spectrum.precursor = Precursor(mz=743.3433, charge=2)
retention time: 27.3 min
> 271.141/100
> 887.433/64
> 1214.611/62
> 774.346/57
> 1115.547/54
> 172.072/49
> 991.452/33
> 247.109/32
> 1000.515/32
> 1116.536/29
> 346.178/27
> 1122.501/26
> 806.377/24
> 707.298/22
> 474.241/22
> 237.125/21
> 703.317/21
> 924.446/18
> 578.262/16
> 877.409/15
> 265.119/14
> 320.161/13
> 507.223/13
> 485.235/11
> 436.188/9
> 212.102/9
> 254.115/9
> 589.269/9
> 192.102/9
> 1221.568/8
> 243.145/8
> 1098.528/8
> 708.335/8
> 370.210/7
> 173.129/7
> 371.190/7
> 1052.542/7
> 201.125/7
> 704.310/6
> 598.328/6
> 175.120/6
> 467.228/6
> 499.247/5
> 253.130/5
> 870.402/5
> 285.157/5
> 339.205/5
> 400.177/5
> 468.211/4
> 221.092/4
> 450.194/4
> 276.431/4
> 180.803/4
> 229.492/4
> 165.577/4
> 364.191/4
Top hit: YTVMNAVEAAC(cam)EK [0.99]
Elemental formula: C62H100N16O22S2
Calculated monoisotopic mass: 1484.6640 Da
Precursor mass error: +5.4 ppm
Bond coverage: 9 of 12
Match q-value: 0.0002
Order not fixed by the main ion series: Y1-T2, C11-K13
Peak labels: a_2 237.125 | b_2-H2O 247.109 | b_2 265.119 | int. NAV 285.157 | b_3-H2O 346.178 | b_3 364.191 | y_3 436.188 | y_4 507.223 | y_5 578.262 | y_6 707.298 | y_7 806.377 | y_8 877.409 | y_9 991.452 | y_10 1122.501 | y_11 1221.568
Further peaks fit a co-eluting peptide: NGVVDIIANDQGNR/2 at m/z 742.88, with b_2 172.072 | y_1 175.120 | b_3 271.141 | b_4 370.210 | y_4 474.241 | b_5 485.235 | y_5 589.269 | y_6 703.317 | y_7 774.346 | y_8 887.433 | y_9 1000.515 | y_10 1115.547 | y_11 1214.611

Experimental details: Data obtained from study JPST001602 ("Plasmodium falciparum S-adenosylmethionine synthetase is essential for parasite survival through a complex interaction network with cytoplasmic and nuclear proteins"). Recorded for this sample: organism: Plasmodium falciparum; strain: NF54; extract: streptavidin pull-down of biotinylated proteins; method: nanoLC-MS/MS Orbitrap Exploris 480 DDA positive mode. Proteins were proteolysed with trypsin. Fragmentation used: HCD.